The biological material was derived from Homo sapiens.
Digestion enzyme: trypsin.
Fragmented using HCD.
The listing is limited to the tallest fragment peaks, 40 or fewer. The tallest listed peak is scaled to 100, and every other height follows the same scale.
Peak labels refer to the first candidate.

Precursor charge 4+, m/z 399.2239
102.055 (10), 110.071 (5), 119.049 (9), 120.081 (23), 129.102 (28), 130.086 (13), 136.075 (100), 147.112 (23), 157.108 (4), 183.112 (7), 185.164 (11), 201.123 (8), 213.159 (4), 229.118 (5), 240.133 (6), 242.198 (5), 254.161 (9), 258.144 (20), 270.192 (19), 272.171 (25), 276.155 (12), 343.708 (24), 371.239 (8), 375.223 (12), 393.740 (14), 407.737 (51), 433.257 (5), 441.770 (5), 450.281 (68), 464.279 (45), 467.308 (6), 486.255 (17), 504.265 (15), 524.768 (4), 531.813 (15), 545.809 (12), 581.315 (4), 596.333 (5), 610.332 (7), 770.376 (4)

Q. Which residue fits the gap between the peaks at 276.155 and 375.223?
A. The residue mass of valine (V) is 99.068, which matches the gap of 99.068.

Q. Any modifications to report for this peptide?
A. No, none.

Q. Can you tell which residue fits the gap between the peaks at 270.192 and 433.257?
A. Spacing 163.065 -> tyrosine (Y), residue mass 163.063.

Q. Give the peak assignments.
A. y1 147.112, y2 276.155, y3 375.223, y4 504.265, y9²⁺ 581.315, b2 270.192, b3 433.257, b5²⁺ 343.708, b6²⁺ 407.737, b7²⁺ 464.279, b8²⁺ 545.809, b9²⁺ 610.332, y1-H2O 129.102, y1-NH3 130.086, y2-H2O 258.144, y4-H2O 486.255, a2 242.198, int(EV-CO) 201.123, int(EV) 229.118, int(PR) 254.161, imm. E 102.055, imm. Y 136.075

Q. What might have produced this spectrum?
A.
1. RLYPRQIYEVEK (high)

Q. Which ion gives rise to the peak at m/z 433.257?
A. m/z 433.257, ion b3, the first 3 residues (RLY), charge 1+.

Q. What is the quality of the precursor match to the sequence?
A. Referenced to the computed m/z of 399.2241, the error is -0.6 ppm.

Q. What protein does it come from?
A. Large ribosomal subunit protein uL1m (MRPL1, Q9BYD6), residues 90 to 101.

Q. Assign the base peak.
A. m/z 136.075 represents imm. Y, namely the immonium ion of tyrosine.